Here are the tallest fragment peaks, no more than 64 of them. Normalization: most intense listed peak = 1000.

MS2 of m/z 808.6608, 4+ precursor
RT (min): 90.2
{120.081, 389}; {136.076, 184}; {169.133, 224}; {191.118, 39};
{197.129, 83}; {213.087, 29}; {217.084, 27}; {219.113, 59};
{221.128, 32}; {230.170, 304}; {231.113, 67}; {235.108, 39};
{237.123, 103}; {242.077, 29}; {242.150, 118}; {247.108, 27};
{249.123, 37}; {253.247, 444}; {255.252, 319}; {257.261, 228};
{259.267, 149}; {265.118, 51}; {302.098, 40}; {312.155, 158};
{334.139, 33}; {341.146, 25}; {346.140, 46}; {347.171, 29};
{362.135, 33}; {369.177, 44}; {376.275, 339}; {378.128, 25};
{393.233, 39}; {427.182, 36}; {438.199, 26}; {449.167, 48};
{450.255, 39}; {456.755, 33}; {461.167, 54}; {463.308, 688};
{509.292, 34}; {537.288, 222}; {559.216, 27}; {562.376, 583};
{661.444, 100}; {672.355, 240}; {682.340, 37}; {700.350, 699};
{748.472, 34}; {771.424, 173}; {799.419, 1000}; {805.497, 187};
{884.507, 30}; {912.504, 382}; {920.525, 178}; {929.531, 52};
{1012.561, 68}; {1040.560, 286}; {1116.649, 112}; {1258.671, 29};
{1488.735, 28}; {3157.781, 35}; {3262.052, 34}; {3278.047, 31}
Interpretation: [TMT6plex]-YGSYVLQFADDFTYTDPVDGSVVSK[TMT6plex]
Est. probability: 99%
Monoisotopic mass: 3230.6065 Da | Precursor mass error: +2.3 ppm | Share of listed intensity explained: 82% | Bond coverage: 16 of 24 | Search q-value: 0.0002 | Neutral mass: 3230.614 Da | Residues whose order the peaks leave open: F8-A9, D10-D16, P17-V18
Annotated peaks: 120.081 imm(F) | 136.076 imm(Y) | 169.133 int(PV-CO) | 191.118 int(FA-CO) | 197.129 int(PV) | 213.087 int(DP) | 219.113 int(FA) | 221.128 int(FT-CO) | 230.170 cleaved tag | 231.113 int(FT-H2O) | 237.123 int(TY-CO) | 242.150 int(LQ) | 247.108 int(TY-H2O) | 249.123 int(FT) | 265.118 int(TY) | 302.098 int(ADD) | 312.155 int(DPV) | 334.139 int(FAD) | 347.171 int(QFA) | 369.177 int(PVDG) | 376.275 y1 | 378.128 int(DDF) | 393.233 b1 | 427.182 int(DPVD) | 449.167 int(FADD) | 450.255 b2 | 463.308 y2 | 509.292 a3 | 537.288 b3 | 562.376 y3 | 661.444 y4 | 672.355 a4 | 682.340 b4-H2O | 700.350 b4 | 748.472 y5 | 771.424 a5 | 799.419 b5 | 805.497 y6 | 884.507 a6 | 912.504 b6 | 920.525 y7 | 1012.561 a7 | 1040.560 b7 | 1116.649 y9 | 1258.671 b9

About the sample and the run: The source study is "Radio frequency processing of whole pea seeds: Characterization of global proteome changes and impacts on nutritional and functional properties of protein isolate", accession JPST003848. Sample origin: Lathyrus oleraceus subsp. oleraceus. The sample: material: seed protein isolate. Proteolysis: trypsin. Acquisition was done on Q Exactive.